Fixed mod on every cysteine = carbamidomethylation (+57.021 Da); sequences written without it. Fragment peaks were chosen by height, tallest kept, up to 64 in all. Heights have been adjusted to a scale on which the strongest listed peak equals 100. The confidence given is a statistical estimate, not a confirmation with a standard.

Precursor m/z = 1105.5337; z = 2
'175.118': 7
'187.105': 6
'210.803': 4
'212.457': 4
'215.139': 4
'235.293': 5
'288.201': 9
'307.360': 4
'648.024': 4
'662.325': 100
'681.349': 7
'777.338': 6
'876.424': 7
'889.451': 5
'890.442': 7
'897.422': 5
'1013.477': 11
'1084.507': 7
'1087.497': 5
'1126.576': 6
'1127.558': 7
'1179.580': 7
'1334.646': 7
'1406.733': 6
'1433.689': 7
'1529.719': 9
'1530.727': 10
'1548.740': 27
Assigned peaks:
175.118  y1 +R
662.325  y5
777.338  y6 +D
876.424  y7 +V
1013.477  y8 +H
1126.576  y9 +L
1529.719  y12 +CDK
890.442  y14^2 +LH
215.139  b2 +TL
681.349  b6
1084.507  b9 +CDK
1334.646  b11 +LH
1548.740  b13 +VD
1179.580  b10-18
1530.727  b13-18
Leading candidate: TLSELHCDKLHVDPENFR
Match confidence: very high, 99%
Precursor mass error: -2.6 ppm
Bond coverage: 9 of 17
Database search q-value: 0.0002
Protein's organism: Homo sapiens
Observed mass: 2209.053 Da
Cleavage: one end was not made by the enzyme

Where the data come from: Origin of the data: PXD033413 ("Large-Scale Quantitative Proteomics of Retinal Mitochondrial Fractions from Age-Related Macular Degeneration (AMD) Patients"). The sample is from Homo sapiens. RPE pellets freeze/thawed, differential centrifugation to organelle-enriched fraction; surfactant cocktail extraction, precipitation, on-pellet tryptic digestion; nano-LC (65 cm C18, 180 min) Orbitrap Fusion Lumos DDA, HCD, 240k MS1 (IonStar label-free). Sample details: material: retinal pigment epithelium, organelle-enriched fraction; clinical group: early AMD (Minnesota Grading System stage 2). Proteins were proteolysed with trypsin. The experiment used Orbitrap Fusion Lumos as its mass spectrometer.